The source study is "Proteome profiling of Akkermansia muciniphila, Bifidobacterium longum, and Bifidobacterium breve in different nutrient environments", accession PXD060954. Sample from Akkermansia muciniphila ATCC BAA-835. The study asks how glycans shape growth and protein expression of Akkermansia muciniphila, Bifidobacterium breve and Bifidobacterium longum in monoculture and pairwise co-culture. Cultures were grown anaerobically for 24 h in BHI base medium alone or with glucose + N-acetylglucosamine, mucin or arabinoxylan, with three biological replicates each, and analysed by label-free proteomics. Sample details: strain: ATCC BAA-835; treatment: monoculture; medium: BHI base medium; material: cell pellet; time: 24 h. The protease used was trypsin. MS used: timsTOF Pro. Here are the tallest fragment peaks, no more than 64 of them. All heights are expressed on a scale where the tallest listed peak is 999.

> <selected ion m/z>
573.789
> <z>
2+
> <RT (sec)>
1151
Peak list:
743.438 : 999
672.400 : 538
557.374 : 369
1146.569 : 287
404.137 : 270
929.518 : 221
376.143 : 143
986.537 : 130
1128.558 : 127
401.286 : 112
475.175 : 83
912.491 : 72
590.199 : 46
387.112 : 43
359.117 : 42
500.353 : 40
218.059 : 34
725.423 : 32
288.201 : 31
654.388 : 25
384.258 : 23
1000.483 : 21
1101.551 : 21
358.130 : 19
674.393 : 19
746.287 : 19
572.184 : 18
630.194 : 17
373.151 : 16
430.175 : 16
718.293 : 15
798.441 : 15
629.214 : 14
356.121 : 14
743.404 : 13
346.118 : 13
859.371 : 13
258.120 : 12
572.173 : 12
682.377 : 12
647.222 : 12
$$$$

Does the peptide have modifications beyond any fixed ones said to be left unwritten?
Yes, it bears carbamidomethylation on C1.

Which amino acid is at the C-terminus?
R (arginine).

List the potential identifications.
C(cam)GWADGVLLR, almost certain

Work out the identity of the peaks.
y7: 743.438
y6: 672.400
y5: 557.374
prec: 1146.569
b3: 404.137
y8: 929.518
a3: 376.143
y9: 986.537
y3: 401.286
b4: 475.175
y8-NH3: 912.491
b5: 590.199
y4: 500.353
b2: 218.059
y7-H2O: 725.423
y2: 288.201
y6-H2O: 654.388
y3-NH3: 384.258
b7: 746.287
b5-H2O: 572.184
int. WAD: 373.151
a7: 718.293
b6-H2O: 629.214
b8: 859.371
b6: 647.222

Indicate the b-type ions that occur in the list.
b2, b3, b4, b5, b6, b7 and b8.